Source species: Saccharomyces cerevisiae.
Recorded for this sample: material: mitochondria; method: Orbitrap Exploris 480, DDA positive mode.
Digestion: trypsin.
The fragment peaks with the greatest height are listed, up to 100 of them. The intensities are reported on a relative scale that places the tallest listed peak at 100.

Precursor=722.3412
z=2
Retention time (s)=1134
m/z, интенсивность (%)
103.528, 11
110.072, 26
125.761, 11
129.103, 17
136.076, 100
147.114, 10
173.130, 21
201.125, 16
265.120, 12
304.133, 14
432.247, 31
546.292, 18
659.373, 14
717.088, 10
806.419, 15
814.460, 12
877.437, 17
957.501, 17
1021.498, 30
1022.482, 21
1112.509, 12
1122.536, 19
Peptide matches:
#1 ASYTGSAM(ox)INPTSK - 0.99
Modified residues: oxidation on M8
Elemental formula: C60H98N16O23S
Monoisotopic mass: 1442.6711 Da
Error: -2.3 ppm
Share of listed intensity explained: 69%
Bonds covered: 8 of 13
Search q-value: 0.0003
Source protein: Sporulation protein RMD1 (RMD1, Q03441)
Residues: 46-59
Species: Saccharomyces cerevisiae
Measured neutral mass: 1442.668 Da
Assigned peaks:
136.076 immonium Y
432.247 y4
1021.498 y10
1122.536 y11
546.292 y5
957.501 y10-CH4SO
129.103 y1-H2O
877.437 y8
806.419 y7
304.133 b3-H2O
659.373 y6
265.120 YT internal
147.114 y1